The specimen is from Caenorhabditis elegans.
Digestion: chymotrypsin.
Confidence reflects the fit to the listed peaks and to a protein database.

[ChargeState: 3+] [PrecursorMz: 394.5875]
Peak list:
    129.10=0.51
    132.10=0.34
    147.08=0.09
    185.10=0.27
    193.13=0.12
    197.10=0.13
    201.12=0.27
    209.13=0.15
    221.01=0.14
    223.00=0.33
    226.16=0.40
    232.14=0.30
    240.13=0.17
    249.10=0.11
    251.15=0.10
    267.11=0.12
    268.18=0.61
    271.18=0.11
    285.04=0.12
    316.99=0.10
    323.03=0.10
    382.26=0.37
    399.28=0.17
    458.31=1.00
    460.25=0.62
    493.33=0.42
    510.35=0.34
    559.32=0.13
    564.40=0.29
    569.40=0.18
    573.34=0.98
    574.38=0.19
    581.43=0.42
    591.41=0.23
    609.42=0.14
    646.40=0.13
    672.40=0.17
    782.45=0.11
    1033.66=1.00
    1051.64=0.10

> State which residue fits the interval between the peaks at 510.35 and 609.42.
The match is valine (V): gap 99.07, residue mass 99.07.

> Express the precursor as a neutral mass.
1180.741 Da, calculated as (m/z − 1.00728) × 3.

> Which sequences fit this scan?
KRPKVDLGRL
Assignment confidence: near certain, 99%

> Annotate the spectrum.
132.10,y1
226.16,internal PK
268.18,b2-17
271.18,y2-17
382.26,b3
458.31,y4
493.33,b4-17
510.35,b4
573.34,y5
581.43,a5
591.41,b5-18
609.42,b5
672.40,y6

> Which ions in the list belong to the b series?
b3, b4 and b5.